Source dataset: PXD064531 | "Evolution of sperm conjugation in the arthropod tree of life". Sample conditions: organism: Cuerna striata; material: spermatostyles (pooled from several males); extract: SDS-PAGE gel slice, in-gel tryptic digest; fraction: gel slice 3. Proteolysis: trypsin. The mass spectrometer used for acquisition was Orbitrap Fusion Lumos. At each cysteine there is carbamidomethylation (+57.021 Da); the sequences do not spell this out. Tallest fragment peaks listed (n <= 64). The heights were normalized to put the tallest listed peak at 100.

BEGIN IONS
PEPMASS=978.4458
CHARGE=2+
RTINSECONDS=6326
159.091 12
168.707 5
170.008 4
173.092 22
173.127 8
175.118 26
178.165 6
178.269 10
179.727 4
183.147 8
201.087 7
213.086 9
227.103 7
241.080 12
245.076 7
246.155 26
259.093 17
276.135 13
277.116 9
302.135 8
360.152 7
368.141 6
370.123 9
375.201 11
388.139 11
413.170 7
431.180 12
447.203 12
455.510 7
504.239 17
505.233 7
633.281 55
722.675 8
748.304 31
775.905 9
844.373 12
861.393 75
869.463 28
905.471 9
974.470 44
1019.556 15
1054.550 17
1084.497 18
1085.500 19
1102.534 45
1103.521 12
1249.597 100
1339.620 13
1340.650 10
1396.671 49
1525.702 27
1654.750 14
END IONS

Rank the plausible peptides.
1. TAEEEFFQIIDEEEAR: secure, 99%

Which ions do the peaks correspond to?
1249.597 [y10]; 861.393 [y7]; 633.281 [y5]; 1396.671 [y11]; 1102.534 [y9]; 974.470 [y8]; 748.304 [y6]; 1525.702 [y12]; 175.118 [y1]; 246.155 [y2]; 173.092 [b2]; 1085.500 [y9-NH3]; 259.093 [int EE]; 504.239 [y4]; 1654.750 [y13]; 276.135 [int FQ]; 431.180 [b4]; 241.080 [int EE-H2O]; 844.373 [y7-NH3]; 375.201 [y3]; 277.116 [int EF]; 302.135 [b3]; 245.076 [int DE]; 413.170 [b4-H2O]; 201.087 [int AE]

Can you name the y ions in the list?
y1, y2, y3, y4, y5, y6, y7, y8, y9, y10, y11, y12 and y13.

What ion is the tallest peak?
m/z 1249.597 is due to y10, that is, the last 10 residues (FQIIDEEEAR), charge 1+.